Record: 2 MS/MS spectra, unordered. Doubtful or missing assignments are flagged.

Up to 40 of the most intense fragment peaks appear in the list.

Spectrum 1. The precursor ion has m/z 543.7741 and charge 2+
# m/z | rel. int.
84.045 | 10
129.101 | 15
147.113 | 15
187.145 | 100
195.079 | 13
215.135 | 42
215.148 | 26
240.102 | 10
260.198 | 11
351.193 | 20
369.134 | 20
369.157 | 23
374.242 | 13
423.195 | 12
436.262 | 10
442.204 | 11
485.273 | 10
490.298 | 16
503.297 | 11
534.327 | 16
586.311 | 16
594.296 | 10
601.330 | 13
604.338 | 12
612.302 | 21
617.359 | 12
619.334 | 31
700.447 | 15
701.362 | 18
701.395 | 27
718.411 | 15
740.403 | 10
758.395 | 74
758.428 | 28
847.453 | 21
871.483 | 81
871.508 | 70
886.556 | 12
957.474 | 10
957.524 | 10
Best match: [-17.0265]-QQEVETELK (95%)
Calculated mass: 1085.5241 Da
Protein's organism: Homo sapiens
Ions assigned: 84.045 [a1], 129.101 [y1-H2O], 147.113 [y1], 240.102 [b2], 260.198 [y2], 351.193 [y6-NH3²⁺], 369.134 [b3], 490.298 [y4], 601.330 [y5-H2O], 619.334 [y5], 701.362 [y6-NH3], 718.411 [y6], 847.453 [y7], 957.474 [y8-H2O]

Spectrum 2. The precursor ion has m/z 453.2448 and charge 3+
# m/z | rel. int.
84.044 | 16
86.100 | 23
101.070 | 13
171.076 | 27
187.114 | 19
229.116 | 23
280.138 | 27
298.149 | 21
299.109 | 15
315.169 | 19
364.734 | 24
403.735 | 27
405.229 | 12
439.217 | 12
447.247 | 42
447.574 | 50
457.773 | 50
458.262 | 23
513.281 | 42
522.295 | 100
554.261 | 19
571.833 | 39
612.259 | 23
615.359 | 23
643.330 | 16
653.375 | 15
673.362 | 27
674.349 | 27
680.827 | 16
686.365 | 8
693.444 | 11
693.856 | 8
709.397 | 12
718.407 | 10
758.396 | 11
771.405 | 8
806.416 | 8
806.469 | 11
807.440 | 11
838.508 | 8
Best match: QSVEADINGLRR (80%)
Ions assigned: 84.044 [immonium E-H2O], 86.100 [immonium L/I], 101.070 [a1], 187.114 [internal SV], 298.149 [b3-NH3], 315.169 [b3], 364.734 [y6²⁺], 447.247 [p-H2O³⁺], 447.574 [p-NH3³⁺], 457.773 [y8²⁺], 513.281 [y9-H2O²⁺], 522.295 [y9²⁺], 571.833 [y10²⁺], 612.259 [b6-H2O], 615.359 [y5]

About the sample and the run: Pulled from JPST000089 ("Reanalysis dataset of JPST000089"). The sample under study is from Homo sapiens. Sample conditions: strain: TIG-120; material: dermal fibroblast cells. Protein digestion was performed with trypsin. Instrument | TripleTOF 5600.